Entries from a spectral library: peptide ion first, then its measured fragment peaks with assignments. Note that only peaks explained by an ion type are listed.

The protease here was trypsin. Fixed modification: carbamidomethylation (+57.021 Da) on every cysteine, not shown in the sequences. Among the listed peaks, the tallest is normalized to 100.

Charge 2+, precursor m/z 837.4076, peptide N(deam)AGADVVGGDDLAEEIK
[
244.090 <100%> <b3>,
1046.511 <81%> <y10>,
412.159 <57%> <b5-H2O>,
187.064 <56%> <b2>,
430.150 <56%> <b5>,
159.074 <55%> <a2>,
287.136 <49%> <a4>,
1145.620 <46%> <y11>,
315.128 <37%> <b4>,
529.231 <37%> <b6>,
343.163 <32%> <GADV internal>,
702.424 <32%> <y6>,
511.223 <31%> <b6-H2O>,
667.316 <31%> <b8-H2O>,
130.084 <27%> <y1-NH3>,
518.292 <26%> <y4>,
500.261 <20%> <y4-H2O>,
989.495 <18%> <y9>,
1028.537 <18%> <y10-H2O>,
1244.673 <12%> <y12>
]
Confidence: secure